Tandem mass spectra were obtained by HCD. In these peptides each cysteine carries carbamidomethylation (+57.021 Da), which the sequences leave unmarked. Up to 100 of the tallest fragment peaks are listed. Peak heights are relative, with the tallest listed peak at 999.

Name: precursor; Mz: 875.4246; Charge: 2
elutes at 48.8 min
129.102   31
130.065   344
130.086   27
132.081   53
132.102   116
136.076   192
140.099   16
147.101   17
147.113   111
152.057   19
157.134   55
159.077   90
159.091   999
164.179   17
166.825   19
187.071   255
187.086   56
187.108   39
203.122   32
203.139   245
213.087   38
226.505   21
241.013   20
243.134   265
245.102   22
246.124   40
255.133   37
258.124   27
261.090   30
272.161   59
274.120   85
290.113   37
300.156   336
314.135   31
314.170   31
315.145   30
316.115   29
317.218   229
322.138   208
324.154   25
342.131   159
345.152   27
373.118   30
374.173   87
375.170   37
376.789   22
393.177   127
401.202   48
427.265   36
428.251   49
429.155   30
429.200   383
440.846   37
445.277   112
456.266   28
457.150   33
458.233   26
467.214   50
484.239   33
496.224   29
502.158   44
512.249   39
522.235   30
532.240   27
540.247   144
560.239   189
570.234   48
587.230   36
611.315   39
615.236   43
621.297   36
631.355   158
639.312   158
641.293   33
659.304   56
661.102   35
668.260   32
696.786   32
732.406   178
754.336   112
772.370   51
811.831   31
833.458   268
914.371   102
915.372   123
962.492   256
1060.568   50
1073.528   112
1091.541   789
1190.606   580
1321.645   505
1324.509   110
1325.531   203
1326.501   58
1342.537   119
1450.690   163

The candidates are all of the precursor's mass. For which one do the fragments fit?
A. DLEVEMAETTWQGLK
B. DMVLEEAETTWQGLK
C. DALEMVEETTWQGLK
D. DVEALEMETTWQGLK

Choice C (DALEMVEETTWQGLK). Matched b and y ions stand at 7 for A, 7 for B, 16 for C and 7 for D.

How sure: 0.99
Interpreted peaks:
129.102  y1-H2O+
130.086  y1-NH3+
147.113  y1+
159.077  a2+
159.091  W immonium
187.071  b2+
243.134  internal-LE
261.090  internal-EM
272.161  a3+
300.156  b3+
314.170  internal-ALE
315.145  internal-WQ
317.218  y3+
374.173  internal-LEM
401.202  a4+
427.265  y4-H2O+
428.251  y4-NH3+
429.200  b4+
445.277  y4+
560.239  b5+
631.355  y5+
641.293  b6-H2O+
659.304  b6+
732.406  y6+
833.458  y7+
962.492  y8+
1073.528  y9-H2O+
1091.541  y9+
1190.606  y10+
1321.645  y11+
1450.690  y12+